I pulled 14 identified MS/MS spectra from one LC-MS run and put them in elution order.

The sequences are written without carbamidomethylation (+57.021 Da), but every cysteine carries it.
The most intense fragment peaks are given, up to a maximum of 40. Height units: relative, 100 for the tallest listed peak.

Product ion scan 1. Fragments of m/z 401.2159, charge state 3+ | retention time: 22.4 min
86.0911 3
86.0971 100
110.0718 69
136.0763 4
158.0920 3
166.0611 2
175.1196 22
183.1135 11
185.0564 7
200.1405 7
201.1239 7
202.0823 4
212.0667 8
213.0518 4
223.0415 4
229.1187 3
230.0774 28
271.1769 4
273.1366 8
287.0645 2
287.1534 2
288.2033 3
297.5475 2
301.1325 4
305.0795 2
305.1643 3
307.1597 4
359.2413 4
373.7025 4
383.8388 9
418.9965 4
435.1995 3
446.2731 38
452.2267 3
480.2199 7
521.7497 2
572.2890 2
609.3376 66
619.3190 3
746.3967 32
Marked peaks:
ion	m/z
y1 +R	175.1196
y2 +L	288.2033
y3 +A	359.2413
y4 +S	446.2731
y5 +Y	609.3376
y6 +H	746.3967
y6^2	373.7025
b2 +LD	229.1187
y1-NH3	158.0920
y2-NH3	271.1769
a2	201.1239
int DN-CO	202.0823
int DN	230.0774
int HY-CO	273.1366
int HY	301.1325
int DNLH	480.2199
immonium L/I	86.0971
immonium H	110.0718
immonium Y	136.0763
What it could be:
* LDNLHYSALR (99%)

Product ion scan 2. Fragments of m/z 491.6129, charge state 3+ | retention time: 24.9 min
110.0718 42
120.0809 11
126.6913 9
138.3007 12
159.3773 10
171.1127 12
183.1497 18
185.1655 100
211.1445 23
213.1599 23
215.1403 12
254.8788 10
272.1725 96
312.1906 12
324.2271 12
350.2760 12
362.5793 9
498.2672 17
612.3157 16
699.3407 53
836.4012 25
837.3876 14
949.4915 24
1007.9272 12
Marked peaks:
ion	m/z
y2 +PR	272.1725
y4 +PE	498.2672
y5 +N	612.3157
y6 +S	699.3407
y7 +H	836.4012
y8 +L	949.4915
b2 +VI	213.1599
a2	185.1655
int PL-CO	183.1497
int PL	211.1445
int IT	215.1403
int ITP	312.1906
int PLL	324.2271
immonium H	110.0718
What it could be:
* VITPLLHSNPEPR (99%)

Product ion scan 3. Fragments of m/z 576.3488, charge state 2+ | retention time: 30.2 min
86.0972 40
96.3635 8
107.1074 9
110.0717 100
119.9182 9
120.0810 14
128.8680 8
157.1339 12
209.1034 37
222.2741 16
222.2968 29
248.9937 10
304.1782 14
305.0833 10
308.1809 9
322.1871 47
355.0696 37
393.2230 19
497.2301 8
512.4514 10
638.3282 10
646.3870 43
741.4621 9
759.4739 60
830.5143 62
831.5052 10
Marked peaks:
ion	m/z
y6	646.3870
y7 +L	759.4739
y8 +A	830.5143
b3 +AIH	322.1871
b4 +A	393.2230
y7-H2O	741.4621
b3-H2O	304.1782
a2	157.1339
int HA	209.1034
immonium L/I	86.0972
immonium H	110.0717
What it could be:
* AIHALGTLLSR (90%)

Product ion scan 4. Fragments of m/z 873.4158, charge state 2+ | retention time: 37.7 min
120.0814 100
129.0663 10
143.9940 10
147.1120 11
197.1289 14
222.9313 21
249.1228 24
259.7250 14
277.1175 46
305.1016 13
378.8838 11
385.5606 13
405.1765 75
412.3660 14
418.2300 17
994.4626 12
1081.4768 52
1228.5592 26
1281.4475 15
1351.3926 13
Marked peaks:
ion	m/z
y1 +K	147.1120
y4 +EAA	418.2300
y9	994.4626
y10 +S	1081.4768
y11 +F	1228.5592
b2 +FE	277.1175
b3 +Q	405.1765
a2	249.1228
immonium F	120.0814
What it could be:
* FEQLFSNGNYQEAAK (99%)

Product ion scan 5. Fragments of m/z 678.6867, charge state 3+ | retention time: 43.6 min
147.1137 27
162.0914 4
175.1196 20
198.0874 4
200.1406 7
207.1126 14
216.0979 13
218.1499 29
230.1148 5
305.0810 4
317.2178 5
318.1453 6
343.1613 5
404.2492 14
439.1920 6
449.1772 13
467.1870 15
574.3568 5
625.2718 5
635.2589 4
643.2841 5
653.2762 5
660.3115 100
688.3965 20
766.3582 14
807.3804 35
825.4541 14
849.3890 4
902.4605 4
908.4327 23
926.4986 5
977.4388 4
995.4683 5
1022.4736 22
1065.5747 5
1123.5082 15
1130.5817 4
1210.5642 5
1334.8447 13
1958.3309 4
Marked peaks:
ion	m/z
y1 +K	147.1137
y2 +A	218.1499
y3 +V	317.2178
y4 +S	404.2492
y6 +AV	574.3568
y7 +N	688.3965
y8 +H	825.4541
y9 +T	926.4986
b4	467.1870
b5 +W	653.2762
b6 +L	766.3582
b8 +TQ	995.4683
y2-H2O	200.1406
b4-H2O	449.1772
b5-H2O	635.2589
b7-H2O	849.3890
b8-H2O	977.4388
b14-NH3^2	807.3804
a4	439.1920
a5	625.2718
int TQ	230.1148
What it could be:
* EAEHWLTQLTHNAVSVAK (99%)

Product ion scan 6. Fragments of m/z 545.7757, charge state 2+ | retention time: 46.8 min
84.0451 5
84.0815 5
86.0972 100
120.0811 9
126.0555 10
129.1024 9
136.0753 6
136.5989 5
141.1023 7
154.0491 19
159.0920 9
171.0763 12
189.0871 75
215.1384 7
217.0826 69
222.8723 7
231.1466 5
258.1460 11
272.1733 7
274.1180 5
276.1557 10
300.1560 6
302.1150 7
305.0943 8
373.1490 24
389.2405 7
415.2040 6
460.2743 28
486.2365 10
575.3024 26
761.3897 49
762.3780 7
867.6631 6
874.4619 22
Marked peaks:
ion	m/z
y2 +EK	276.1557
y3 +L	389.2405
y4 +A	460.2743
y5 +D	575.3024
y6 +W	761.3897
y7 +I	874.4619
b2 +SE	217.0826
y1-H2O	129.1024
y2-H2O	258.1460
a2	189.0871
int WD-CO	274.1180
int DAL	300.1560
int WD	302.1150
int WDA	373.1490
int IWDA	486.2365
immonium E-H2O	84.0451
immonium K-NH3	84.0815
immonium L/I	86.0972
immonium W	159.0920
What it could be:
* SEIWDALEK (99%)

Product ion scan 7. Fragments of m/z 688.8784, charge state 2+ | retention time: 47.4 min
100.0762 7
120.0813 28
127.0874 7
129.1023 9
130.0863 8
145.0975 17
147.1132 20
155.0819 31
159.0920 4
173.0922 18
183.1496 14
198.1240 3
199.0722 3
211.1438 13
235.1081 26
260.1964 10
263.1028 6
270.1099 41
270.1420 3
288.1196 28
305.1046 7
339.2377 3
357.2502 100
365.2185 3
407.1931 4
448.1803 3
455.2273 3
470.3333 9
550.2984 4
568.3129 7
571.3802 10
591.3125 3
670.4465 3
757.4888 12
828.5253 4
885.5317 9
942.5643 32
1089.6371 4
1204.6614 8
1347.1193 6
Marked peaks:
ion	m/z
y1 +K	147.1132
y2 +L	260.1964
y3 +P	357.2502
y4 +I	470.3333
y5 +T	571.3802
y6 +V	670.4465
y7 +S	757.4888
y8 +A	828.5253
y9 +G	885.5317
y10 +G	942.5643
y11 +F	1089.6371
y12 +D	1204.6614
b2 +AT	173.0922
b3 +D	288.1196
y1-H2O	129.1023
y1-NH3	130.0863
y3-H2O	339.2377
b2-H2O	155.0819
b3-H2O	270.1099
a2	145.0975
int IP-CO	183.1496
int IP	211.1438
int DF-CO	235.1081
int DF	263.1028
immonium F	120.0813
What it could be:
* ATDFGGASVTIPLK (99%)

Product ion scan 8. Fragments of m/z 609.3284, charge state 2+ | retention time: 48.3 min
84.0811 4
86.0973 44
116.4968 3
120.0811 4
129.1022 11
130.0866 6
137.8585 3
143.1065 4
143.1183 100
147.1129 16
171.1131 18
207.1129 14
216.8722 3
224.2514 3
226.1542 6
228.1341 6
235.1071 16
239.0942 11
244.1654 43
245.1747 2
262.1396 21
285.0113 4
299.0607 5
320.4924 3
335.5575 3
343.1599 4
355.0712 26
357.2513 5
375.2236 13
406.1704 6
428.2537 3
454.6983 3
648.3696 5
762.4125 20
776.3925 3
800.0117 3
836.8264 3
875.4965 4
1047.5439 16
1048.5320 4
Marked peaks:
ion	m/z
y1 +K	147.1129
y2 +P	244.1654
y3 +L	357.2513
y6 +SGF	648.3696
y7 +N	762.4125
y8 +I	875.4965
y10 +GD	1047.5439
b2 +GI	171.1131
b3 +G	228.1341
b4 +D	343.1599
y1-H2O	129.1022
y1-NH3	130.0866
y2-H2O	226.1542
a2	143.1183
int NSGF	406.1704
immonium K-NH3	84.0811
immonium L/I	86.0973
immonium F	120.0811
What it could be:
* GIGDINSGFLPK (99%)

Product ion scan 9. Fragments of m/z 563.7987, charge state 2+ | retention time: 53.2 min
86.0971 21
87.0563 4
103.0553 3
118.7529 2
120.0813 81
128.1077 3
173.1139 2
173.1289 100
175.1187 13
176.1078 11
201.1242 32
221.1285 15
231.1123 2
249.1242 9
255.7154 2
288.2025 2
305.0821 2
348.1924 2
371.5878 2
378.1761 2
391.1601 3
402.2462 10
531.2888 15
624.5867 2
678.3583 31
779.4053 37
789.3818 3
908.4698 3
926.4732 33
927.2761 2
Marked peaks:
ion	m/z
y1 +R	175.1187
y2 +L	288.2025
y3 +N	402.2462
y4 +E	531.2888
y5 +F	678.3583
y6 +T	779.4053
y7 +F	926.4732
b2 +SL	201.1242
b3 +F	348.1924
y7-H2O	908.4698
a2	173.1289
int FT-CO	221.1285
int FT-H2O	231.1123
int FT	249.1242
int FEN	391.1601
immonium L/I	86.0971
immonium N	87.0563
immonium F	120.0813
What it could be:
* SLFTFENLR (99%)

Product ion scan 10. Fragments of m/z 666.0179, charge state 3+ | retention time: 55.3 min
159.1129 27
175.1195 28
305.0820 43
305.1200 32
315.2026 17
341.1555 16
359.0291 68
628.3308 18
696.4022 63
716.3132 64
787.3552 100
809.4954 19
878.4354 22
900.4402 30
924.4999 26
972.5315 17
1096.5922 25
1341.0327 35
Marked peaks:
ion	m/z
y1 +R	175.1195
y5	716.3132
y6 +A	787.3552
y7 +L	900.4402
b6	696.4022
b7 +I	809.4954
b8 +D	924.4999
b10 +TA	1096.5922
What it could be:
* TLREPVIDTALAFCYAR (90%)

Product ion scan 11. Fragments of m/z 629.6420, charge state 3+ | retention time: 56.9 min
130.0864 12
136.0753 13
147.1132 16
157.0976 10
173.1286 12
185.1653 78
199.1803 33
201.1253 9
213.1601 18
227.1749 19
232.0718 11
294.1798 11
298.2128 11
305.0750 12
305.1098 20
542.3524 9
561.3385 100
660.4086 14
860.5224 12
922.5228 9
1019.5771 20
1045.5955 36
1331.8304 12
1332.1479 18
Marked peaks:
ion	m/z
y1 +K	147.1132
y3^2 +VV	173.1286
y8	922.5228
y9 +P	1019.5771
b2 +VT	201.1253
y1-NH3	130.0864
immonium Y	136.0753
What it could be:
* VTCACFEPSLDYVVVK (90%)

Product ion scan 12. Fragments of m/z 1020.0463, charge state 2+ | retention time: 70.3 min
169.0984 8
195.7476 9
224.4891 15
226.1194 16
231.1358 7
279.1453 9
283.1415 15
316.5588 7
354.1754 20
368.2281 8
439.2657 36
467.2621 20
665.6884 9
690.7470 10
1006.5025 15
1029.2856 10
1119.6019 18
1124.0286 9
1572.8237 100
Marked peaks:
ion	m/z
y8	1006.5025
y9 +I	1119.6019
y14	1572.8237
b2 +AP	169.0984
b4 +QG	354.1754
b5 +L	467.2621
b3-H2O	279.1453
a5	439.2657
int PQ	226.1194
int PQG	283.1415
What it could be:
* APQGLPAAVDIPETIYLDR (90%)

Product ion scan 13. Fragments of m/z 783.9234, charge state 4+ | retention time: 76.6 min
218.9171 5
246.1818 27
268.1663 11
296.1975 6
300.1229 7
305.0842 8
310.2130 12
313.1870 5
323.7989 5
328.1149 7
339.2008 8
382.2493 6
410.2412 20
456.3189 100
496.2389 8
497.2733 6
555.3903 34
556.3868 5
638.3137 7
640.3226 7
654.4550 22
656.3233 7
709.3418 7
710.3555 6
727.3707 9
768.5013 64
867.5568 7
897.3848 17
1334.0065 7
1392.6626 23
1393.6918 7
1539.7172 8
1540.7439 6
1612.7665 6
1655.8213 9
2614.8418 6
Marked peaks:
ion	m/z
y2 +VK	246.1818
y4 +PI	456.3189
y5 +V	555.3903
y6 +V	654.4550
y7 +N	768.5013
y8 +V	867.5568
b7	656.3233
b8 +A	727.3707
b3-H2O	300.1229
b5-H2O	496.2389
b7-H2O	638.3137
b8-H2O	709.3418
int PVA	268.1663
int PVV	296.1975
int VPI	310.2130
int VNV	313.1870
int PDD	328.1149
int PVAA	339.2008
int NVVP	410.2412
What it could be:
* ETSPVAAAPVVTVPHTFSPDDFVNVVPIVK (90%)

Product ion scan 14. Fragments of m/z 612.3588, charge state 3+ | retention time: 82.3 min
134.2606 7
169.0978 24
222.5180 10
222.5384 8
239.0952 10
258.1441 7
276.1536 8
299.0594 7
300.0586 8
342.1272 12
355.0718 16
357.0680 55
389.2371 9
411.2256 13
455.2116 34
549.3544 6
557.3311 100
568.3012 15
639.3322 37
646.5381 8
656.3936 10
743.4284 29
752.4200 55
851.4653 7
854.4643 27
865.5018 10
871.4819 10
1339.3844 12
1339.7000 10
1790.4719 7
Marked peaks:
ion	m/z
y2 +EK	276.1536
y3 +L	389.2371
y5 +PA	557.3311
y6 +V	656.3936
y7 +S	743.4284
y8 +Q	871.4819
b4	455.2116
b5 +L	568.3012
b7 +LA	752.4200
b8 +L	865.5018
y2-H2O	258.1441
y8-NH3	854.4643
int PA	169.0978
int PDE	342.1272
int PALE	411.2256
int PDELLA	639.3322
What it could be:
* LPDELLALVQSVPALEK (99%)

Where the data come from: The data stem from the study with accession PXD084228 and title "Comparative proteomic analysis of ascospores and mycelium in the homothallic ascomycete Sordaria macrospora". Sample source (organism): Sordaria macrospora. Sample details: genotype: wild type; medium: SWG medium. Protein digestion was performed with trypsin. The instrument in this experiment was Q Exactive HF; ions were fragmented by HCD.